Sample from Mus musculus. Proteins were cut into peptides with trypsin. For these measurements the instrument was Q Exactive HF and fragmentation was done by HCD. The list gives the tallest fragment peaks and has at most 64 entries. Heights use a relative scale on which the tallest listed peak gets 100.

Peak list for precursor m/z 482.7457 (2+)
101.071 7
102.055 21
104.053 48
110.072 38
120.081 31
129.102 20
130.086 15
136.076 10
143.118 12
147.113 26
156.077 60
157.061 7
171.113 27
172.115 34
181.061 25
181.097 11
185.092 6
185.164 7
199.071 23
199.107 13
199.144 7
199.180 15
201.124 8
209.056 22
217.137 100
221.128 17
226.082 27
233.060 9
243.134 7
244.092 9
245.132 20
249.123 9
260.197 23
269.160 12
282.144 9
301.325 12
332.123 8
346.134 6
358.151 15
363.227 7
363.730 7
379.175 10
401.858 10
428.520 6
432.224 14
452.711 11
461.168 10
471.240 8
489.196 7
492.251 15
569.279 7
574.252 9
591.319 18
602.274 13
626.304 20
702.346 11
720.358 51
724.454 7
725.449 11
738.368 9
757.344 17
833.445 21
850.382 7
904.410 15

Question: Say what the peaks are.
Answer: 147.113 y1, 260.197 y2, 492.251 y4, 591.319 y5, 720.358 y6, 833.445 y7, 245.132 b2, 129.102 y1-H2O, 130.086 y1-NH3, 702.346 y6-H2O, 217.137 a2, 461.168 int(EVCE), 102.055 E immonium, 104.053 M immonium

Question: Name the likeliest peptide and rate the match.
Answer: MLEVCELK (prob. 99%)